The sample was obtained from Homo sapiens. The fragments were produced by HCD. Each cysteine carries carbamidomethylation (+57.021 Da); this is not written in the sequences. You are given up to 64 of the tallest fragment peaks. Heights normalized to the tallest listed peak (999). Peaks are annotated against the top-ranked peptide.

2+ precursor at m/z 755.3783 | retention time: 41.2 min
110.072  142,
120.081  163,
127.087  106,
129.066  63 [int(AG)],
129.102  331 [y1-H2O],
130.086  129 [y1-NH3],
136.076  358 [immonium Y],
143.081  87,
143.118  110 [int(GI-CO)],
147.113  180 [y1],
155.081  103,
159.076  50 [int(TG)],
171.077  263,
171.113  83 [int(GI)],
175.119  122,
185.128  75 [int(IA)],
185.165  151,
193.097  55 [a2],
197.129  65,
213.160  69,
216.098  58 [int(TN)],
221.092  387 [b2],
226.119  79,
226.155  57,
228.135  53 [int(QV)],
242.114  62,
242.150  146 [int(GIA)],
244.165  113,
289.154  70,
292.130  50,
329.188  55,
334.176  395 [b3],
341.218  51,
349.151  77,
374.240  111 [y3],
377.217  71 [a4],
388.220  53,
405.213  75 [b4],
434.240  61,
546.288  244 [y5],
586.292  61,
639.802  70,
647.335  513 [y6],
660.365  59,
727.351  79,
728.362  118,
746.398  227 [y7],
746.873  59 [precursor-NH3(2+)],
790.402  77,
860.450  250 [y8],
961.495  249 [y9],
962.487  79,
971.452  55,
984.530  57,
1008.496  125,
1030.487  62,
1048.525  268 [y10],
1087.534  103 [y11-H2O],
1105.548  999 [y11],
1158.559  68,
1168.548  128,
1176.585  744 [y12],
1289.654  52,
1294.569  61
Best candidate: YGIAGSTNVTGDQVK
Reliability: very high, 99%
Molecular formula: C64H104N18O24
Calculated mass: 1508.7471 Da
Matched intensity: 67%
Bonds covered: 11 of 14
Taxon: Homo sapiens
Neutral mass: 1508.742 Da
Residues whose order the peaks leave open: Y1-G2, G11-D12, Q13-V14